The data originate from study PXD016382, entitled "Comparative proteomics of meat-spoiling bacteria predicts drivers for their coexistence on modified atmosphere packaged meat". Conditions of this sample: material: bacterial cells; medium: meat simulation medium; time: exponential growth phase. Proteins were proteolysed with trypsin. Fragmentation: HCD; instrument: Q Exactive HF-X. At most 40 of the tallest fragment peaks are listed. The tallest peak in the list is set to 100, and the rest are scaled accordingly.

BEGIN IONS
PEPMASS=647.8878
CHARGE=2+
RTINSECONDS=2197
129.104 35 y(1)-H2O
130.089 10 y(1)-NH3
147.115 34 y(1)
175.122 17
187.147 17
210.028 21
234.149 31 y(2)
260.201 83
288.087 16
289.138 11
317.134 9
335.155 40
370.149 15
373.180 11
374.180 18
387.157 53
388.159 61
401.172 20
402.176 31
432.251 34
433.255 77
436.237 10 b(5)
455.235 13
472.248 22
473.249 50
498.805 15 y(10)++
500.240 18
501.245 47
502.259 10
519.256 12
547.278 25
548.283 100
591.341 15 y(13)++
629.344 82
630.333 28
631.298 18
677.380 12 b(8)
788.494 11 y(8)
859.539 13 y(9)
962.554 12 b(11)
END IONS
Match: LGGAHAAVITAVSK
Reliability: 0.90
Theoretical neutral mass: 1293.7405 Da; Precursor mass error: +15.9 ppm; Share of listed intensity explained: 17%; Cleavages seen: 8 of 13; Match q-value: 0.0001; Measured neutral mass: 1293.761 Da; Order taken from the database: G2-A4, A7-V8, I9-A11